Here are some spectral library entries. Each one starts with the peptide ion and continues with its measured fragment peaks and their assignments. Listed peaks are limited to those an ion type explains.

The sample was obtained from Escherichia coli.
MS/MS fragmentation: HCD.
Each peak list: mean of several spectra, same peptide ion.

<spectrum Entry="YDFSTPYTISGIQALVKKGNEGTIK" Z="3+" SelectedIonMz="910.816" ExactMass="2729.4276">
<peaks>
<Peak mz="1059.104" rel="100" assignment="y20(2+)"/>
<Peak mz="279.098" rel="39" assignment="b2"/>
<Peak mz="929.045" rel="17" assignment="y18(2+)"/>
<Peak mz="426.166" rel="15" assignment="b3"/>
<Peak mz="821.978" rel="14" assignment="y16(2+)"/>
<Peak mz="1109.626" rel="13" assignment="y21(2+)"/>
<Peak mz="1050.599" rel="13" assignment="y20-NH3(2+)"/>
<Peak mz="974.565" rel="12" assignment="y9"/>
<Peak mz="718.373" rel="11" assignment="y7"/>
<Peak mz="1153.142" rel="11" assignment="y22(2+)"/>
<Peak mz="846.469" rel="11" assignment="y8"/>
<Peak mz="251.103" rel="11" assignment="a2"/>
<Peak mz="878.524" rel="10" assignment="y17(2+)"/>
<Peak mz="1642.954" rel="10" assignment="y16"/>
<Peak mz="1385.814" rel="9" assignment="y13"/>
<Peak mz="1010.579" rel="9" assignment="y19(2+)"/>
<Peak mz="1050.100" rel="8" assignment="y20-H2O(2+)"/>
<Peak mz="1073.636" rel="8" assignment="y10"/>
<Peak mz="596.234" rel="8" assignment="b5-H2O"/>
<Peak mz="1257.757" rel="8" assignment="y12"/>
<Peak mz="495.187" rel="7" assignment="b4-H2O"/>
<Peak mz="261.124" rel="7" assignment="internal-PY"/>
<Peak mz="235.107" rel="7" assignment="internal-FS"/>
<Peak mz="233.128" rel="7" assignment="internal-PY-CO"/>
<Peak mz="1292.683" rel="6" assignment="b24(2+)"/>
<Peak mz="1186.721" rel="6" assignment="y11"/>
<Peak mz="1555.920" rel="6" assignment="y15"/>
<Peak mz="418.266" rel="5" assignment="y4"/>
<Peak mz="778.465" rel="5" assignment="y15(2+)"/>
<Peak mz="1226.687" rel="5" assignment="y23(2+)"/>
<Peak mz="332.125" rel="4" assignment="internal-DFS-H2O"/>
<Peak mz="263.103" rel="4" assignment="internal-DF"/>
<Peak mz="1026.550" rel="4" assignment="b19-H2O(2+)"/>
<Peak mz="614.244" rel="4" assignment="b5"/>
<Peak mz="513.196" rel="3" assignment="b4"/>
<Peak mz="207.113" rel="3" assignment="internal-FS-CO"/>
<Peak mz="1144.644" rel="3" assignment="y22-NH3(2+)"/>
<Peak mz="920.530" rel="3" assignment="y18-NH3(2+)"/>
<Peak mz="1368.793" rel="3" assignment="y13-NH3"/>
<Peak mz="197.128" rel="3" assignment="internal-TI-H2O"/>
<Peak mz="217.098" rel="3" assignment="internal-FS-H2O"/>
<Peak mz="828.461" rel="3" assignment="y8-H2O"/>
<Peak mz="265.118" rel="3" assignment="internal-YT"/>
<Peak mz="215.139" rel="3" assignment="internal-TI"/>
<Peak mz="475.256" rel="3" assignment="internal-PYTI"/>
<Peak mz="619.310" rel="2" assignment="internal-PYTISG"/>
<Peak mz="562.287" rel="2" assignment="internal-PYTIS"/>
<Peak mz="237.123" rel="2" assignment="internal-YT-CO"/>
<Peak mz="1101.122" rel="2" assignment="y21-NH3(2+)"/>
<Peak mz="398.171" rel="2" assignment="a3"/>
<Peak mz="350.135" rel="2" assignment="internal-DFS"/>
<Peak mz="201.123" rel="2" assignment="y4-NH3(2+)"/>
<Peak mz="242.150" rel="2" assignment="internal-IQ"/>
<Peak mz="260.197" rel="2" assignment="y2"/>
</peaks>
</spectrum>
Estimated probability: 0.99

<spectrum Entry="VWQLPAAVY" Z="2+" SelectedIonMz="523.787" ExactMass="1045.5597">
<peaks>
<Peak mz="86.097" rel="100" assignment="imm L/I"/>
<Peak mz="182.081" rel="78" assignment="y1"/>
<Peak mz="136.076" rel="54" assignment="imm Y"/>
<Peak mz="414.213" rel="34" assignment="b3"/>
<Peak mz="240.134" rel="25" assignment="internal-PAA"/>
<Peak mz="101.071" rel="21" assignment="imm Q"/>
<Peak mz="286.155" rel="16" assignment="b2"/>
<Peak mz="527.297" rel="14" assignment="b4"/>
<Peak mz="84.045" rel="14" assignment="imm Q-NH3"/>
<Peak mz="281.149" rel="11" assignment="y2"/>
<Peak mz="159.092" rel="8" assignment="imm W"/>
<Peak mz="766.424" rel="7" assignment="b7"/>
<Peak mz="258.160" rel="6" assignment="a2"/>
<Peak mz="695.387" rel="6" assignment="b6"/>
<Peak mz="428.229" rel="5" assignment="internal-WQL"/>
<Peak mz="353.218" rel="4" assignment="internal-LPAA"/>
<Peak mz="624.350" rel="3" assignment="b5"/>
</peaks>
</spectrum>
Estimated probability: 0.99

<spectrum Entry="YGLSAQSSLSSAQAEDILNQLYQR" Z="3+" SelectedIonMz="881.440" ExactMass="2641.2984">
<peaks>
<Peak mz="821.430" rel="100" assignment="y6"/>
<Peak mz="934.516" rel="84" assignment="y7"/>
<Peak mz="466.243" rel="65" assignment="y3"/>
<Peak mz="1162.623" rel="37" assignment="y9"/>
<Peak mz="579.328" rel="35" assignment="y4"/>
<Peak mz="1291.670" rel="34" assignment="y10"/>
<Peak mz="303.179" rel="34" assignment="y2"/>
<Peak mz="707.385" rel="29" assignment="y5"/>
<Peak mz="1362.703" rel="26" assignment="y11"/>
<Peak mz="1047.592" rel="22" assignment="y8"/>
<Peak mz="1595.725" rel="19" assignment="b16"/>
<Peak mz="620.308" rel="16" assignment="b6"/>
<Peak mz="316.116" rel="15" assignment="internal-AED"/>
<Peak mz="804.399" rel="15" assignment="y6-NH3"/>
<Peak mz="907.451" rel="15" assignment="b9"/>
<Peak mz="1145.585" rel="14" assignment="y9-NH3"/>
<Peak mz="917.480" rel="14" assignment="y7-NH3"/>
<Peak mz="1134.543" rel="14" assignment="b12-H2O"/>
<Peak mz="889.437" rel="14" assignment="b9-H2O"/>
<Peak mz="199.182" rel="13" assignment="internal-IL-CO"/>
<Peak mz="227.176" rel="13" assignment="internal-IL"/>
<Peak mz="1280.614" rel="12" assignment="b13"/>
<Peak mz="976.466" rel="12" assignment="b10-H2O"/>
<Peak mz="1063.509" rel="11" assignment="b11-H2O"/>
<Peak mz="201.088" rel="11" assignment="internal-AE"/>
<Peak mz="403.202" rel="10" assignment="b4-H2O"/>
<Peak mz="229.119" rel="10" assignment="internal-DI"/>
<Peak mz="776.361" rel="10" assignment="b8-H2O"/>
<Peak mz="228.135" rel="10" assignment="internal-LN"/>
<Peak mz="794.378" rel="9" assignment="b8"/>
<Peak mz="243.110" rel="9" assignment="internal-NQ"/>
<Peak mz="221.093" rel="9" assignment="b2"/>
<Peak mz="245.077" rel="9" assignment="internal-ED"/>
<Peak mz="217.082" rel="8" assignment="internal-ED-CO"/>
</peaks>
</spectrum>
Estimated probability: 0.99

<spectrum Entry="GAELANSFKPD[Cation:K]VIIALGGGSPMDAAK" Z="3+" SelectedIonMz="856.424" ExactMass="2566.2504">
<peaks>
<Peak mz="258.108" rel="100" assignment="b3"/>
<Peak mz="129.102" rel="92" assignment="y1-H2O"/>
<Peak mz="129.066" rel="76" assignment="b2"/>
<Peak mz="584.751" rel="59" assignment="b11(2+)"/>
<Peak mz="120.081" rel="55" assignment="imm F"/>
<Peak mz="102.055" rel="50" assignment="imm E"/>
<Peak mz="147.113" rel="46" assignment="y1"/>
<Peak mz="890.405" rel="36" assignment="y10"/>
<Peak mz="632.308" rel="35" assignment="y6"/>
<Peak mz="101.071" rel="35" assignment="a2"/>
<Peak mz="130.087" rel="30" assignment="y1-NH3"/>
<Peak mz="344.127" rel="30" assignment="internal-PMD"/>
<Peak mz="690.831" rel="24" assignment="b13(2+)"/>
<Peak mz="218.150" rel="24" assignment="y2"/>
<Peak mz="825.405" rel="23" assignment="y17(2+)"/>
<Peak mz="289.187" rel="21" assignment="y3"/>
<Peak mz="634.292" rel="21" assignment="b12(2+)"/>
<Peak mz="228.135" rel="20" assignment="internal-LGG"/>
<Peak mz="782.889" rel="19" assignment="b15(2+)"/>
<Peak mz="200.140" rel="19" assignment="y2-H2O"/>
<Peak mz="747.373" rel="19" assignment="b14(2+)"/>
<Peak mz="371.193" rel="17" assignment="b4"/>
<Peak mz="201.124" rel="17" assignment="y2-NH3"/>
<Peak mz="1003.496" rel="15" assignment="y11"/>
<Peak mz="404.216" rel="15" assignment="y4"/>
<Peak mz="273.120" rel="14" assignment="internal-ANS"/>
<Peak mz="833.391" rel="14" assignment="y9"/>
<Peak mz="1074.539" rel="13" assignment="y12"/>
<Peak mz="816.398" rel="12" assignment="y17-H2O(2+)"/>
<Peak mz="1649.817" rel="12" assignment="y17"/>
<Peak mz="230.115" rel="12" assignment="a3"/>
<Peak mz="719.350" rel="10" assignment="y7"/>
<Peak mz="415.166" rel="10" assignment="internal-PMDA"/>
<Peak mz="242.151" rel="9" assignment="internal-ALG"/>
</peaks>
</spectrum>
Estimated probability: 0.99